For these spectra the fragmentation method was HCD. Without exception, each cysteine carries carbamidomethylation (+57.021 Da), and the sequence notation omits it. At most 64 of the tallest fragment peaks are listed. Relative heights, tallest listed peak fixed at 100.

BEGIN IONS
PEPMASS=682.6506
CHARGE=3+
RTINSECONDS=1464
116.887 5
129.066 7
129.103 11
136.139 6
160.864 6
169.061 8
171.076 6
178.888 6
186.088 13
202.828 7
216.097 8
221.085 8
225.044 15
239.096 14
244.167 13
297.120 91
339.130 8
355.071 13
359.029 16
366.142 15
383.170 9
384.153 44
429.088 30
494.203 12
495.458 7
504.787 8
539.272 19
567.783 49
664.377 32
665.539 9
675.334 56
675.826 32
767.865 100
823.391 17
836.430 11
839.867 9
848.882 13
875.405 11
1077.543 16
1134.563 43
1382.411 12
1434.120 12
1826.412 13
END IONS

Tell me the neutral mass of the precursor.
Taking the proton mass 1.00728 off the m/z and then multiplying by 3 gives 2044.930 Da.

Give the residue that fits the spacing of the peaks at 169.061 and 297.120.
Delta = 128.059; match: glutamine (Q) (residue mass 128.059).

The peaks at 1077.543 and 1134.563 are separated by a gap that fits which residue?
Here the gap is 57.020, a match for glycine (G) with its residue mass of 57.021.

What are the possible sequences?
1. [Gln->pyro-Glu]-QGQSQGQSQGPGSGDTYRPK (prob. 99%)

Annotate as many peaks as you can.
y2 244.167, y5 664.377, y7 836.430, y10 1077.543, y10 2+ 539.272, y11 1134.563, y11 2+ 567.783, y13 2+ 675.334, y15 2+ 767.865, b2 169.061, b3 297.120, b4 384.153, y1-H2O 129.103, y16-NH3 2+ 823.391, b4-H2O 366.142, b5-H2O 494.203, int GQ 186.088, int QS 216.097